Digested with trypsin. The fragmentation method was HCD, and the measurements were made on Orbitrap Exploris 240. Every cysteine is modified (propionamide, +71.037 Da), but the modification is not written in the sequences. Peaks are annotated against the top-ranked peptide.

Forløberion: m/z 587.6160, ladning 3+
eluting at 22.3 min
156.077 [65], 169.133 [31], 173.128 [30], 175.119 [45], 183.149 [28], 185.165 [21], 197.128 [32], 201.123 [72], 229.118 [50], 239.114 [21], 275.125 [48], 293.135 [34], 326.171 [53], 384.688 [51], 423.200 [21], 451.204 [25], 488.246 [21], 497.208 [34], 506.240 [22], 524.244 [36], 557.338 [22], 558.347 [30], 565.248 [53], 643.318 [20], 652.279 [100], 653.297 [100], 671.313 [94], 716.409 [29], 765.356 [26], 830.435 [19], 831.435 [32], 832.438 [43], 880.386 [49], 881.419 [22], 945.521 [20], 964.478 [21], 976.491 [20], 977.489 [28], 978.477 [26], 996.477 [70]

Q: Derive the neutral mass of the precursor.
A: Evaluating 3 × (m/z − 1.00728) gives 1759.826 Da.

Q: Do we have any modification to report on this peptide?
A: The answer is no.

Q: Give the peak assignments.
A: 156.077 -> y1 +H; 293.135 -> y2 +H; 451.204 -> y4 +SA; 565.248 -> y5 +N; 652.279 -> y6 +S; 765.356 -> y7 +L; 880.386 -> y8 +D; 423.200 -> b4; 524.244 -> b5 +T; 671.313 -> b6 +F; 384.688 -> b7++ +P; 996.477 -> b9 +LD; 275.125 -> y2-H2O; 506.240 -> b5-H2O; 653.297 -> b6-H2O; 643.318 -> a6; 173.128 -> LS-CO internal; 201.123 -> LS internal; 229.118 -> DI internal; 239.114 -> HT internal; 326.171 -> PLD internal

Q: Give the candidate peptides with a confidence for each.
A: GDIHTFPLDLSNSAHH 0.99

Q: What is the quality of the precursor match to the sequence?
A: Since the calculated m/z is 587.6165, the error works out to -0.9 ppm.

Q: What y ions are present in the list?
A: y1, y2, y4, y5, y6, y7 and y8.